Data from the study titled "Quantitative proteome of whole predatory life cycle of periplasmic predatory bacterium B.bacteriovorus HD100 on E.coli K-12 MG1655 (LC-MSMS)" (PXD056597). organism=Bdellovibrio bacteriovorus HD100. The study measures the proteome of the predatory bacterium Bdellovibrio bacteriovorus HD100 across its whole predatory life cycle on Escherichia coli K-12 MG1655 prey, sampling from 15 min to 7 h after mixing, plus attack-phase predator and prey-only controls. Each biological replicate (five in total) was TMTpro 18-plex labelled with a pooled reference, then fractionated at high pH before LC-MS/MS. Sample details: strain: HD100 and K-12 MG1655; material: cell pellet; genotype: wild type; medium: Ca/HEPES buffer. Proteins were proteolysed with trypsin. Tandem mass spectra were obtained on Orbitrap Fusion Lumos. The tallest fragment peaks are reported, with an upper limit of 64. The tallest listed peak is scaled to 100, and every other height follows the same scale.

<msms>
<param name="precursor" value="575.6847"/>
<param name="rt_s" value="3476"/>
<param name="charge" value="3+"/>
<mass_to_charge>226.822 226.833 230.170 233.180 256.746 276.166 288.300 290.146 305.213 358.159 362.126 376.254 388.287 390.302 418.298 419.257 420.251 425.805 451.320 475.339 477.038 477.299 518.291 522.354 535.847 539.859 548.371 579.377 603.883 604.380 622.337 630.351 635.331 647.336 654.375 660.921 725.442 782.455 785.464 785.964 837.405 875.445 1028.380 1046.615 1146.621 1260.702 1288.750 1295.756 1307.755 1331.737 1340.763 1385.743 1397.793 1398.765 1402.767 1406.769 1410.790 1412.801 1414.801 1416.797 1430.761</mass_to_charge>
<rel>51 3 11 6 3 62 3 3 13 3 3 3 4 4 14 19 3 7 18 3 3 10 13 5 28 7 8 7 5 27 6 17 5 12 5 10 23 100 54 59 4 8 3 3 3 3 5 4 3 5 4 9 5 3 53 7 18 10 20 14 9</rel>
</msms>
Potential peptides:
1. [TMTpro]-IK[TMTpro]VEELETR - 99%
Error: -0.4 ppm | Share of listed intensity explained: 26% | Bond coverage: 7 of 8 | Measured neutral mass: 1724.032 Da
Peak labels:
y2: 276.17
b5^2: 604.38
b7^2: 725.44
b1: 418.30
y4: 518.29
tag ion: 305.21
y5: 647.34
b6^2: 660.92
y7: 875.45
b4^2: 539.86
b2^2: 425.81
y8^2: 654.38
a1: 390.30
b3^2: 475.34
y8: 1307.76
internal-VEE: 358.16